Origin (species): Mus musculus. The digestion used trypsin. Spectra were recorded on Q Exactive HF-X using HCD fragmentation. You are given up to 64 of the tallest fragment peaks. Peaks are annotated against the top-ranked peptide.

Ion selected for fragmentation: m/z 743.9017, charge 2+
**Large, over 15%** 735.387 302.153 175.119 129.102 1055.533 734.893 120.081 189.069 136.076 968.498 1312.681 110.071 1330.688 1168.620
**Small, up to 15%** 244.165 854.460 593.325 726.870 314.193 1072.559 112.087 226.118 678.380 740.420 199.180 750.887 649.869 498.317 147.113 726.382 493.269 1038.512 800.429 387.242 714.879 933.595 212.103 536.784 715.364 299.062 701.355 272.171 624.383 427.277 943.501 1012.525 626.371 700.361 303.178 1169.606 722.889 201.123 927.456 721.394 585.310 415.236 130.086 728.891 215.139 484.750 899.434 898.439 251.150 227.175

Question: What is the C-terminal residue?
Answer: Arginine, symbol R.

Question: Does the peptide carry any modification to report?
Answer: No modification to report.

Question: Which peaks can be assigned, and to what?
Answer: y_1 (175.119), y_8++ (493.269), y_9 (1072.559), y_9++ (536.784), y_10++ (593.325), y_11++ (649.869), y_12++ (678.380), b_2 (189.069), b_3 (302.153), b_4 (415.236), b_12 (1312.681), y_2-NH3 (314.193), y_3-NH3 (427.277), y_4-NH3 (498.317), y_5-NH3 (626.371), y_6-NH3 (740.420), y_7-NH3 (854.460), y_8-NH3 (968.498), y_8-NH3++ (484.750), y_9-NH3 (1055.533), y_10-NH3 (1168.620), a_4 (387.242), p-H2O++ (734.893), p-NH3++ (735.387), internal-LL-CO (199.180), internal-LS (201.123), internal-LL (227.175), imm. R-NH3 (112.087)

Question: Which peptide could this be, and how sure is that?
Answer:
1. MGLLSNNNQALRR (secure, 99%)

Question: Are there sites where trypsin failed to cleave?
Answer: 1 found, after R12.